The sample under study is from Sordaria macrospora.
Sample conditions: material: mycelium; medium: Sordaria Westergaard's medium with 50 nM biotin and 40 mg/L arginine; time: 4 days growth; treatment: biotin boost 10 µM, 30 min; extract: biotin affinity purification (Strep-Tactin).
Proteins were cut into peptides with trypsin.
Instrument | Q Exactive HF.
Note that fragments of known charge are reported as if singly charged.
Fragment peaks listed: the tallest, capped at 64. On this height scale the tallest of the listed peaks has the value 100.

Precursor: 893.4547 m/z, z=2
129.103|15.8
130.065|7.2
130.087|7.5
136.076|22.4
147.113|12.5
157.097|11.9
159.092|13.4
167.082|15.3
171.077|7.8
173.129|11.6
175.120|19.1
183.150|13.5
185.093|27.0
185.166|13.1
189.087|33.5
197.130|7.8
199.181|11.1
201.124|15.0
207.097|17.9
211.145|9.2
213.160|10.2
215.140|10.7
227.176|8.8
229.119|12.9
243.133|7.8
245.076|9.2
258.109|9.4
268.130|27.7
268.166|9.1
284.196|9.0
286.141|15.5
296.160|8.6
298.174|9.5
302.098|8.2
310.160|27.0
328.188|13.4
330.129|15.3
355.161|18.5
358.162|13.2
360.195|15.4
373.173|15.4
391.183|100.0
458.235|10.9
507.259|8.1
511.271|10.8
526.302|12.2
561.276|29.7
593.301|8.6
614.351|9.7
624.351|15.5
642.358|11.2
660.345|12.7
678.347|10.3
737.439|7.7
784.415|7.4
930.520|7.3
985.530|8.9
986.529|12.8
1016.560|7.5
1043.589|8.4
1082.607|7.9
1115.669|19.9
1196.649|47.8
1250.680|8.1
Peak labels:
y1: 175.12
y5: 614.35
y11: 1196.65
b2: 229.12
b3: 328.19
a2: 201.12
imm(W): 159.09
Sequences that fit: {"LDVDFPGSDLLGWVPR": "90%"}
Modifications: none
Calculated monoisotopic mass: 1784.9097 Da
Error: -8.3 ppm
Explained intensity: 14%
Backbone bonds with an ion: 5 of 15
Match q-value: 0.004
From protein: 3'(2'),5'-bisphosphate nucleotidase (SMACR_04112, A0A8S8ZIN2)
Location: 283-298
Organism: Sordaria macrospora